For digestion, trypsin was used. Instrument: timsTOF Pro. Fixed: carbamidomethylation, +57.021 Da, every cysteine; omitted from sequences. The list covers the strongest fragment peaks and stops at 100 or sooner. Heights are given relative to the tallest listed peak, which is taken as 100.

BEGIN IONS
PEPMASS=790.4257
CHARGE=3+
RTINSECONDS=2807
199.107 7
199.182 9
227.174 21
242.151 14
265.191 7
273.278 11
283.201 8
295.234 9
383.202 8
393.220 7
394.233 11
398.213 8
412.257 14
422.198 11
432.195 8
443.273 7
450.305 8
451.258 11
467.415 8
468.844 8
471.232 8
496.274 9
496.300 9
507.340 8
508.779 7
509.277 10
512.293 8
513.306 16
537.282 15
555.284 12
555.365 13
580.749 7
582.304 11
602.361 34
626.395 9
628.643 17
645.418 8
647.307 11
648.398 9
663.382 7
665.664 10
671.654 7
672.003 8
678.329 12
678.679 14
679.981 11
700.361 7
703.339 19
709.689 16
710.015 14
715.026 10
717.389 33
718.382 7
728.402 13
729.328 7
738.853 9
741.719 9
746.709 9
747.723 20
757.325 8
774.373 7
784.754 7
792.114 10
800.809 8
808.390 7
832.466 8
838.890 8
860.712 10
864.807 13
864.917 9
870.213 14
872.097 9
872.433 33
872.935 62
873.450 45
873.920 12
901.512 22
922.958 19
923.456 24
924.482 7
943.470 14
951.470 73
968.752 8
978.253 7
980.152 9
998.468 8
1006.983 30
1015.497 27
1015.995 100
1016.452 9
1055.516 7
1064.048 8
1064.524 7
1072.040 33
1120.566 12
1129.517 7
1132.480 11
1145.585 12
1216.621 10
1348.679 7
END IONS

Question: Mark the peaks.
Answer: 602.361 y5; 717.389 y6 +D; 901.512 y8 +AI; 451.258 y8 2+; 508.779 y9 2+ +D; 1145.585 y10 +E; 1216.621 y11 +A; 738.853 y13 2+ +EM; 774.373 y14 2+ +A; 872.433 y16 2+ +PV; 922.958 y17 2+ +T; 951.470 y18 2+ +G; 1015.497 y19 2+ +Q; 1072.040 y20 2+ +L; 715.026 y20 3+; 227.174 b2 +IL; 626.395 b6; 1055.516 b20 2+; 700.361 y6-NH3; 1006.983 y19-NH3 2+; 450.305 b4-H2O; 199.182 a2; 784.754 p-NH3 3+; 412.257 internal-LLQG; 872.935 y16 2+ isotope; 923.456 y17 2+ isotope

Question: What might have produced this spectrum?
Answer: ILLQGTPVAEMAEDAIDGERLK (prob. 90%)